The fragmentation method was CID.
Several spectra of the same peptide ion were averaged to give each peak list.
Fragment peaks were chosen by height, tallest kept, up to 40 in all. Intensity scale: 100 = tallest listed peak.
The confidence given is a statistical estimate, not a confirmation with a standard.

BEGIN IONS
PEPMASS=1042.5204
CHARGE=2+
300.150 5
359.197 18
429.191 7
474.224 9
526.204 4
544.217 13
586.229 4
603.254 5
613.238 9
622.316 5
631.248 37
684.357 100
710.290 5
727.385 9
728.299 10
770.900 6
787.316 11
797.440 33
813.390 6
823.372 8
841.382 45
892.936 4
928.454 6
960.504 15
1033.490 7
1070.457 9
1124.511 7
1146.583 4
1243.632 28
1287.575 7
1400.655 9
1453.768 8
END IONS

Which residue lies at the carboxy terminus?
Arginine, symbol R.

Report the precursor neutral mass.
Mass (neutral) 2083.026 Da, computed as (m/z − 1.00728) × 2.

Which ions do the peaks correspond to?
y3 +PSR at 359.197, y4 +D at 474.224, y6 +PL at 684.357, y7 +L at 797.440, y8 +Y at 960.504, y9 +W at 1146.583, y10 +P at 1243.632, y10++ at 622.316, y12 +PL at 1453.768, y12++ at 727.385, y13++ +S at 770.900, y15++ +ED at 892.936, y16++ +A at 928.454, b3 +DLA at 300.150, b4 +E at 429.191, b5 +D at 544.217, b6 +S at 631.248, b7 +P at 728.299, b8 +L at 841.382, b10 +PW at 1124.511, b11 +Y at 1287.575, b12 +L at 1400.655, b5-H2O at 526.204, b6-H2O at 613.238, b7-H2O at 710.290, b8-H2O at 823.372, a6 at 603.254, a8 at 813.390

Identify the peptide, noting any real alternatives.
DLAEDSPLPWYLPLDPSR
Certainty: 0.99

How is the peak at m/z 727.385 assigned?
At m/z 727.385: y12++, corresponding to the last 12 residues (PLPWYLPLDPSR), charge 2+.